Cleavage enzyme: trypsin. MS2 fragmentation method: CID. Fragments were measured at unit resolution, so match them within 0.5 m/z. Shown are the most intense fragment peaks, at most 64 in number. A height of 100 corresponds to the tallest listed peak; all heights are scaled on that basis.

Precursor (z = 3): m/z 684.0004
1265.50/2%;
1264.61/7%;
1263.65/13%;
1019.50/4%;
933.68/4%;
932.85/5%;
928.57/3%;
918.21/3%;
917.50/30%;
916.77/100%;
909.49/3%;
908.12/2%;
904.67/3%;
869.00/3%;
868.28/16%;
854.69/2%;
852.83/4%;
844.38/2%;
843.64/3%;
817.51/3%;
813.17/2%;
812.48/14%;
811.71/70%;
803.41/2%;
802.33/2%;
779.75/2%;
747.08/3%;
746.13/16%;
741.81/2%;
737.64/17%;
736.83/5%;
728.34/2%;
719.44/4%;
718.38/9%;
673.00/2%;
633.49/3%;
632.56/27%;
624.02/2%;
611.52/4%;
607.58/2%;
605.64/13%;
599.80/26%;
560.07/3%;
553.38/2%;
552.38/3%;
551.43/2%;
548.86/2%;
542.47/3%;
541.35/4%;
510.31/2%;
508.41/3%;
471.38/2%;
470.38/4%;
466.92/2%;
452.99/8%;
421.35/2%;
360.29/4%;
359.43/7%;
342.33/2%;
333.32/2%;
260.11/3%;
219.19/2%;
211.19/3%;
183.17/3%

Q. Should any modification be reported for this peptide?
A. No.

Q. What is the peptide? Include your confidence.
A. SMPLMQVPFDSVHTFGEK
Confidence in the match: 99%

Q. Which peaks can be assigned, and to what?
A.
mz,ion
718.38,y6
817.51,y7
904.67,y8
452.99,y8^2
1019.50,y9
510.31,y9^2
1263.65,y11
632.56,y11^2
746.13,y13^2
811.71,y14^2
868.28,y15^2
916.77,y16^2
219.19,b2
719.44,y6 iso1
1264.61,y11 iso1

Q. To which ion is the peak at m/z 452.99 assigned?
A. m/z 452.99, ion y8^2, the last 8 residues (SVHTFGEK), charge 2+.

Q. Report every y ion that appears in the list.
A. y6, y7, y8, y9, y11, y13, y14, y15 and y16.